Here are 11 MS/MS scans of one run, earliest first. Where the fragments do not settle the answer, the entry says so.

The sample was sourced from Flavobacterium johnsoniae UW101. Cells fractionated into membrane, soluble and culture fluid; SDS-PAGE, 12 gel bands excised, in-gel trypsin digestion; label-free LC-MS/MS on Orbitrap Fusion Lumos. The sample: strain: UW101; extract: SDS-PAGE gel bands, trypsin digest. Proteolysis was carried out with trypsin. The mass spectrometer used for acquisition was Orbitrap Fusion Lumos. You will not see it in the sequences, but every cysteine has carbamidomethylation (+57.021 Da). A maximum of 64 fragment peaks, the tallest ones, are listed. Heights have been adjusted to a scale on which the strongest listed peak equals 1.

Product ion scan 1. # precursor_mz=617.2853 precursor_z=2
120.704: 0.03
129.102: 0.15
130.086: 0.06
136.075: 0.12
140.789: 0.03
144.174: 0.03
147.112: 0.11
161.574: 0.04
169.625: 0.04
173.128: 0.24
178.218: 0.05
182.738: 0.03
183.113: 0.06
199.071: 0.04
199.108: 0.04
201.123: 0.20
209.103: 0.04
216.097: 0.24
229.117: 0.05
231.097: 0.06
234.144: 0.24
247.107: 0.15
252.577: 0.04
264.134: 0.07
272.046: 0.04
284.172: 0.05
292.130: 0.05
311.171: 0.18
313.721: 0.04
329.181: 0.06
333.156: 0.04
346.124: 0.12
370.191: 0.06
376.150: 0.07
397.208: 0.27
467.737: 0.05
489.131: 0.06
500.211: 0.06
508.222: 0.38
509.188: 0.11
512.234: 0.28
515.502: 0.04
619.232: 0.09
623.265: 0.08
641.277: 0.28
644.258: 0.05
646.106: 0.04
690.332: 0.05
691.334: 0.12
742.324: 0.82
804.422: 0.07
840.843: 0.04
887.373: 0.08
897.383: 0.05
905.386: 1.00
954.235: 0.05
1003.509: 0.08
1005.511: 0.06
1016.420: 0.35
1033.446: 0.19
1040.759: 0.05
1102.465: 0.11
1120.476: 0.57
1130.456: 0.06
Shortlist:
1. LSQYTEDYSK: 99%
Explained intensity: 77%
Assigned peaks: 129.102 (y1-H2O), 130.086 (y1-NH3), 136.075 (Imm-Y), 147.112 (y1), 173.128 (a2), 183.113 (b2-H2O), 201.123 (b2), 216.097 (SQ internal), 231.097 (TE internal), 234.144 (y2), 264.134 (QY-CO internal), 292.130 (QY internal), 311.171 (b3-H2O), 329.181 (b3), 346.124 (TED internal), 397.208 (y3), 508.222 (y8-H2O++), 509.188 (YTED internal), 512.234 (y4), 623.265 (y5-H2O), 641.277 (y5), 742.324 (y6), 887.373 (y7-H2O), 905.386 (y7), 1016.420 (y8-NH3), 1033.446 (y8), 1102.465 (y9-H2O), 1120.476 (y9)

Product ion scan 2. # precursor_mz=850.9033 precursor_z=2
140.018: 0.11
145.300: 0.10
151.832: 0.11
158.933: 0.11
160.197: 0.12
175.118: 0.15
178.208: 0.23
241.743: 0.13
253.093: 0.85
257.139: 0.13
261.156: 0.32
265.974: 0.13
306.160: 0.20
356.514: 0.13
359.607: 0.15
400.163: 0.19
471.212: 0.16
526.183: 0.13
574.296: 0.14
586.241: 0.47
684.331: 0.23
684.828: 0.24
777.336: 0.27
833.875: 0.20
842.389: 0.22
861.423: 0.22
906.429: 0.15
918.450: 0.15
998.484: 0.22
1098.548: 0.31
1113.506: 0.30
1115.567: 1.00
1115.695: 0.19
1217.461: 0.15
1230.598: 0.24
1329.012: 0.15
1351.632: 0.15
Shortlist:
1. WFHDPLKGSENENK: 90%
Explained intensity: 56%
Assigned peaks: 253.093 (HD internal), 261.156 (y2), 306.160 (a2), 400.163 (FHD internal), 471.212 (b3), 586.241 (b4), 684.331 (y12++), 684.828 (y12++ 13C), 777.336 (y7), 842.389 (precursor-NH3++), 1098.548 (y10-NH3), 1115.567 (y10), 1230.598 (y11)
Likely interfering peptide: DNTTGVDHTWNGVER, charge 2, m/z 850.88; its peaks: 175.118 (y1), 574.296 (y5), 861.423 (y7), 998.484 (y8), 1113.506 (y9)

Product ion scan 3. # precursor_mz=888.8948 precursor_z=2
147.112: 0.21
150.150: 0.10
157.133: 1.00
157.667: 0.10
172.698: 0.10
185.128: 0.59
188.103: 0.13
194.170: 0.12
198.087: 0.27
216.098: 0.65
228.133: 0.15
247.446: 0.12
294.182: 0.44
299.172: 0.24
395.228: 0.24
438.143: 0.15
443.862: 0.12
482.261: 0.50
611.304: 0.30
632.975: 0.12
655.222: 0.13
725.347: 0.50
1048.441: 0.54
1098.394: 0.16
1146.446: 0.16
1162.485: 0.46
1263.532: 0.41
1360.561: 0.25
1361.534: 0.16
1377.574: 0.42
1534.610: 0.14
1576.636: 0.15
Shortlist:
1. AINTNTNCYNESTFK: 99%
Explained intensity: 79%
Assigned peaks: 147.112 (y1), 157.133 (a2), 185.128 (b2), 188.103 (NT-CO internal), 198.087 (NT-H2O internal), 216.098 (NT internal), 228.133 (IN internal), 294.182 (y2), 299.172 (b3), 395.228 (y3), 438.143 (NCY internal), 482.261 (y4), 611.304 (y5), 725.347 (y6), 1048.441 (y8), 1162.485 (y9), 1263.532 (y10), 1377.574 (y11)

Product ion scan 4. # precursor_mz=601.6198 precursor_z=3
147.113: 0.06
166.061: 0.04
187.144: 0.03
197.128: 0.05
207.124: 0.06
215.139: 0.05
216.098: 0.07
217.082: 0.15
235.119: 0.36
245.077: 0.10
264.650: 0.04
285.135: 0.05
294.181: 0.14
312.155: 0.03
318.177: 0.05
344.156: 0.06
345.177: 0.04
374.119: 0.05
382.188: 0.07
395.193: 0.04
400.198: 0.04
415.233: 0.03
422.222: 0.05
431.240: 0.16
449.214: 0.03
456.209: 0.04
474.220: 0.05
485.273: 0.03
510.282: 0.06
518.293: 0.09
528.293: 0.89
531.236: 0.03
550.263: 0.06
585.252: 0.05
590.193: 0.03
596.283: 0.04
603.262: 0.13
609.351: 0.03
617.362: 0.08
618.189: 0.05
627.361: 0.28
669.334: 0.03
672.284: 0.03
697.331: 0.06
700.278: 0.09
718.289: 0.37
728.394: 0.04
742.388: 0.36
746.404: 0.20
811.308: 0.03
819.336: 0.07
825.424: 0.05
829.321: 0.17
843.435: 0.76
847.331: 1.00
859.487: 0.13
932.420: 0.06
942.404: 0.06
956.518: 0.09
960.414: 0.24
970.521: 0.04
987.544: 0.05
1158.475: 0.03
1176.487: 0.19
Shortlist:
1. KTDEEDEITDVPHFK: 99%
Explained intensity: 83%
Assigned peaks: 147.113 (y1), 187.144 (IT-CO internal), 197.128 (VP internal), 207.124 (PH-CO internal), 215.139 (IT internal), 217.082 (TD internal), 235.119 (PH internal), 245.077 (DE internal), 264.650 (y4++), 285.135 (HF internal), 294.181 (y2), 312.155 (DVP internal), 345.177 (b3), 374.119 (DEE internal), 382.188 (PHF internal), 422.222 (y7++), 431.240 (y3), 449.214 (DVPH internal), 456.209 (b4-H2O), 474.220 (b4), 510.282 (y4-H2O), 528.293 (y4), 531.236 (b9++), 585.252 (b5-H2O), 603.262 (b5), 627.361 (y5), 700.278 (b6-H2O), 718.289 (b6), 742.388 (y6), 819.336 (a7), 825.424 (y7-H2O), 829.321 (b7-H2O), 843.435 (y7), 847.331 (b7), 932.420 (a8), 942.404 (b8-H2O), 956.518 (y8), 960.414 (b8), 1158.475 (b10-H2O), 1176.487 (b10)
Likely interfering peptide: TNQIEVSLNGK, charge 2, m/z 601.82; its peaks: 216.098 (b2), 318.177 (y3), 344.156 (b3), 518.293 (y5), 617.362 (y6), 746.404 (y7), 859.487 (y8), 987.544 (y9)

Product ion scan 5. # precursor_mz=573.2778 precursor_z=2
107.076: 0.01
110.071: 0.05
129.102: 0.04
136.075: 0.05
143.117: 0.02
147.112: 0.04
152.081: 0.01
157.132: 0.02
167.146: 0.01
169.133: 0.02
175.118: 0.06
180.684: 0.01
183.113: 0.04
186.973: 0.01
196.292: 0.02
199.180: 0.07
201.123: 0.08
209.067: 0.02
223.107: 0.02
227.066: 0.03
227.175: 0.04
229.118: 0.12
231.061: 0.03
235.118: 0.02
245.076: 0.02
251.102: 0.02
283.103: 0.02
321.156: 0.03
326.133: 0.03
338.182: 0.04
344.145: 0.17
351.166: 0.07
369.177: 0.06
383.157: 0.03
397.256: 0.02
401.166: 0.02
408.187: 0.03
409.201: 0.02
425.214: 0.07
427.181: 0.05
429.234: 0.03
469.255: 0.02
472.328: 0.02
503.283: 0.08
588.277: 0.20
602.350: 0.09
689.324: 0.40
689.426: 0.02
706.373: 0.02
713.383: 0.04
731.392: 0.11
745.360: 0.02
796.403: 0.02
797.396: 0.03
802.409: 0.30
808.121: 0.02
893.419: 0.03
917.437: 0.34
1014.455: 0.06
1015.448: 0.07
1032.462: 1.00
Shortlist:
1. IDDLTYSYR: 99%
Explained intensity: 68%
Assigned peaks: 136.075 (Imm-Y), 175.118 (y1), 201.123 (a2), 223.107 (YS-CO internal), 229.118 (b2), 231.061 (DD internal), 251.102 (YS internal), 321.156 (y2-NH3), 326.133 (b3-H2O), 338.182 (y2), 344.145 (b3), 408.187 (y3-NH3), 425.214 (y3), 588.277 (y4), 689.324 (y5), 802.409 (y6), 917.437 (y7), 1014.455 (y8-H2O), 1032.462 (y8)

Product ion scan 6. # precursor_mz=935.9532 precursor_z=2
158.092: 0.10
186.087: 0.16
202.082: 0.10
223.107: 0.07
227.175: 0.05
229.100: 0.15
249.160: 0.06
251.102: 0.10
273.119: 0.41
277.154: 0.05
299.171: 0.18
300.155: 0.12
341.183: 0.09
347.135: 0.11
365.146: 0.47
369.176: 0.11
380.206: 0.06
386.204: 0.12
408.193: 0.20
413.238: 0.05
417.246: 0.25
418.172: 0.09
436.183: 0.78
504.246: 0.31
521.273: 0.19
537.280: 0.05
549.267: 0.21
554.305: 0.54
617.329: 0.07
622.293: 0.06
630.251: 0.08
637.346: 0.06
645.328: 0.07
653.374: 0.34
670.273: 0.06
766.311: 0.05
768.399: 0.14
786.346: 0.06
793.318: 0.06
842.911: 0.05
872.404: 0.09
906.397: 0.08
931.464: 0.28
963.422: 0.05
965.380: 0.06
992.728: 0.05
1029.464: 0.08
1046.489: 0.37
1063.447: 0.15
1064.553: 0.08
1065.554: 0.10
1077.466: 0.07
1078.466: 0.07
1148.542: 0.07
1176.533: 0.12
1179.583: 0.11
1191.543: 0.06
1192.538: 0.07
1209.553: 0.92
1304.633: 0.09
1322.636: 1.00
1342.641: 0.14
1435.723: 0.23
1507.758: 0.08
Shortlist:
1. YSNAILYDYDVHGNVK: 99%
Explained intensity: 72%
Assigned peaks: 158.092 (NA-CO internal), 186.087 (NA internal), 202.082 (SN internal), 223.107 (a2), 227.175 (IL internal), 249.160 (LY-CO internal), 251.102 (b2), 273.119 (SNA internal), 277.154 (LY internal), 299.171 (NAI internal), 347.135 (b3-H2O), 365.146 (b3), 386.204 (SNAI internal), 417.246 (y4), 418.172 (b4-H2O), 436.183 (b4), 521.273 (a5), 537.280 (y5-NH3), 549.267 (b5), 554.305 (y5), 645.328 (b6-NH3), 653.374 (y6), 768.399 (y7), 931.464 (y8), 1029.464 (y9-NH3), 1046.489 (y9), 1191.543 (y10-H2O), 1192.538 (y10-NH3), 1209.553 (y10), 1304.633 (y11-H2O), 1322.636 (y11), 1435.723 (y12)

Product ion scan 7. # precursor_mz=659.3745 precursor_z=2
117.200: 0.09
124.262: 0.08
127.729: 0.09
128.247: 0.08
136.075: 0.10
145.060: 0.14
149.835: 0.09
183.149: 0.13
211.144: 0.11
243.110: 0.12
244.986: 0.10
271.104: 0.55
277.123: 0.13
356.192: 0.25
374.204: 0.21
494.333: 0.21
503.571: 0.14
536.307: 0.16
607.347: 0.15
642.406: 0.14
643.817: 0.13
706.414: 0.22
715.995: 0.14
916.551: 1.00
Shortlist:
1. SGGSIPIVALFEK: 90%
Explained intensity: 59%
Assigned peaks: 145.060 (b2), 183.149 (IP-CO internal), 211.144 (IP internal), 271.104 (b4-H2O), 494.333 (PIVAL internal), 536.307 (y4), 607.347 (y5), 706.414 (y6), 916.551 (y8)

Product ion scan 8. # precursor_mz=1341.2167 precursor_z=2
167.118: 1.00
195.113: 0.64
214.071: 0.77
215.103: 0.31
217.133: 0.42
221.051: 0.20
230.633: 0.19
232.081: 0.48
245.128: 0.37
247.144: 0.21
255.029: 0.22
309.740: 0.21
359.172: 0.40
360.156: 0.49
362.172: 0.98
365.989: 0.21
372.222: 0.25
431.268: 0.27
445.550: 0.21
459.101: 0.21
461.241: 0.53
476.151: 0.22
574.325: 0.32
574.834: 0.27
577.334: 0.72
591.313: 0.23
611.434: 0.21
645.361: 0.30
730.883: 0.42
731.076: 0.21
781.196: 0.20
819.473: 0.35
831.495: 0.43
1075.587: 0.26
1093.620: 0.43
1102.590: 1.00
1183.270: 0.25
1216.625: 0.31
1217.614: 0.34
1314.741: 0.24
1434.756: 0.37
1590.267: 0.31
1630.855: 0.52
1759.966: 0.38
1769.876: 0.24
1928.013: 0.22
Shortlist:
1. DVFVLAYNPLDQNVYVSKNEILK: 90%
Explained intensity: 29%
Assigned peaks: 215.103 (b2), 362.172 (b3), 431.268 (FVLA internal), 461.241 (b4), 574.325 (b5), 645.361 (b6), 831.495 (y7), 1093.620 (y9), 1102.590 (y19-NH3++), 1759.966 (y15)

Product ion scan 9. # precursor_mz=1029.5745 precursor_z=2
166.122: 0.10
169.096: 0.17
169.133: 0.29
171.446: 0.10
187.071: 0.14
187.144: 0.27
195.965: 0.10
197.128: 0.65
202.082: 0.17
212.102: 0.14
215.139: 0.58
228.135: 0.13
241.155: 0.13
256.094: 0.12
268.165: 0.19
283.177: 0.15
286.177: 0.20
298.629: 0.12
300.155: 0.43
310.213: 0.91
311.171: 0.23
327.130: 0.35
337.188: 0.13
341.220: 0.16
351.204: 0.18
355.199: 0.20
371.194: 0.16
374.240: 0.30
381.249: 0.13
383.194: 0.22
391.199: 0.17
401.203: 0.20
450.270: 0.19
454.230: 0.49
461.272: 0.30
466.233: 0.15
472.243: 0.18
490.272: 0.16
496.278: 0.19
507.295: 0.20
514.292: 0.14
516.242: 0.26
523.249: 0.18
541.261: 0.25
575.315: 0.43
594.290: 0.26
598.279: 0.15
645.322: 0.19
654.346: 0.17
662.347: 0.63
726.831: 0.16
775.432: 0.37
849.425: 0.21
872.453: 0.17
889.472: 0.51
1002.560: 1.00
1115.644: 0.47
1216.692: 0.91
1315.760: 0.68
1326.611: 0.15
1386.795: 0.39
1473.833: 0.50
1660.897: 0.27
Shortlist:
1. ITIADASAVTILNLSNSNIK: 99%
Explained intensity: 65%
Assigned peaks: 187.071 (AD internal), 187.144 (a2), 197.128 (b2-H2O), 202.082 (SN internal), 215.139 (b2), 228.135 (LN internal), 268.165 (TIA-H2O internal), 286.177 (TIA internal), 300.155 (IAD internal), 310.213 (b3-H2O), 341.220 (ILN internal), 371.194 (IADA internal), 374.240 (y3), 381.249 (b4-H2O), 401.203 (TIAD internal), 461.272 (y4), 496.278 (b5-H2O), 514.292 (b5), 575.315 (y5), 645.322 (y6-NH3), 654.346 (b7-H2O), 662.347 (y6), 775.432 (y7), 872.453 (y8-NH3), 889.472 (y8), 1002.560 (y9), 1115.644 (y10), 1216.692 (y11), 1315.760 (y12), 1386.795 (y13), 1473.833 (y14)

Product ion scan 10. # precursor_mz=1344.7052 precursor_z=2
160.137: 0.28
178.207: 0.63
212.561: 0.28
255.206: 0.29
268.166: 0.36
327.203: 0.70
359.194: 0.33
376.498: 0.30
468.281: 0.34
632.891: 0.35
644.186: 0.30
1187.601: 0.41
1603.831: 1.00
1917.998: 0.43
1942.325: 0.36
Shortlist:
1. SPGLITTTGSGITTTITGLTAGTYTFR: 60%
Assigned peaks: 268.166 (PGL internal), 359.194 (SGIT internal), 468.281 (b5), 1187.601 (y11), 1603.831 (y15), 1917.998 (y19)

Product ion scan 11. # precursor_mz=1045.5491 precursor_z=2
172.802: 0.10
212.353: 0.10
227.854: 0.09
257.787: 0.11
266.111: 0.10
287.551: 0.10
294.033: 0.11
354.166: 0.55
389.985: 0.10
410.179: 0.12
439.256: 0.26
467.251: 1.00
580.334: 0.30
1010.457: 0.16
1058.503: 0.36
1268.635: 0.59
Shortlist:
1. (-17.03)-QEILLLEPIGGGFHNGGDLK: 90%
Explained intensity: 74%
Assigned peaks: 354.166 (b3), 439.256 (a4), 467.251 (b4), 580.334 (b5), 1058.503 (y11), 1268.635 (y13)